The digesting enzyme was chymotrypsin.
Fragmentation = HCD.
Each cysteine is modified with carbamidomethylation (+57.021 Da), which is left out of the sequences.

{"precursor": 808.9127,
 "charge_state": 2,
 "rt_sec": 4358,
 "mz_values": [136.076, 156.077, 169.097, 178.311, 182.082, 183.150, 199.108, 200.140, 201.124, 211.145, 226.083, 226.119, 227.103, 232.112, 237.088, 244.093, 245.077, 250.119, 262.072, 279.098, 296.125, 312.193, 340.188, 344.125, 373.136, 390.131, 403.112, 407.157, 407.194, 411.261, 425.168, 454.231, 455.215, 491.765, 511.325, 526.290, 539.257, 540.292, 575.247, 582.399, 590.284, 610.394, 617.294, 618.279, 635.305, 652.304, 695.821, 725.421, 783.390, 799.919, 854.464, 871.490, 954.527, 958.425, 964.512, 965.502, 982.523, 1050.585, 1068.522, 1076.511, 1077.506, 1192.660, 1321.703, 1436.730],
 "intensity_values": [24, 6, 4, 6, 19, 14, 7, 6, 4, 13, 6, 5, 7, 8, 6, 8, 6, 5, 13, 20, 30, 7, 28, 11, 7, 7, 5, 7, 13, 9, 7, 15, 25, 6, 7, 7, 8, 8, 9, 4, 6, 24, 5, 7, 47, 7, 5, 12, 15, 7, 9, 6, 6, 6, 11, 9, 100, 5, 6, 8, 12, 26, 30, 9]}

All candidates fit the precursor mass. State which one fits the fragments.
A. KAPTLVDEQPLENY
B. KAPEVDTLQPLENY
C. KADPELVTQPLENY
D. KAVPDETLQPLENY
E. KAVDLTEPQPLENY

Option A, KAPTLVDEQPLENY. Per candidate, the matched b and y ions number 14 for A, 11 for B, 11 for C, 11 for D and 11 for E.

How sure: 0.99
What each peak is:
  982.523 b9
  635.305 y5
  296.125 y2
  1321.703 b12
  340.188 int. PLE
  1192.660 b11
  136.076 immonium Y
  610.394 b6
  279.098 y2-NH3
  182.082 y1
  454.231 int. PLEN
  183.150 int. PL-CO
  211.145 int. PL
  725.421 b7
  964.512 b9-H2O
  411.261 int. PTLV
  854.464 b8
  965.502 b9-NH3
  540.292 b10(2+)
  244.093 int. EN
  618.279 y5-NH3
  511.325 b5
  407.157 y3-H2O
  526.290 int. PTLVD
  425.168 y3
  373.136 int. DEQ
  312.193 int. PTL
  199.108 int. PT
  200.140 b2
  245.077 int. DE
  491.765 b9(2+)
  954.527 a9
  226.083 int. EN-H2O
  617.294 y5-H2O
  226.119 int. QP
  169.097 int. AP
  582.399 a6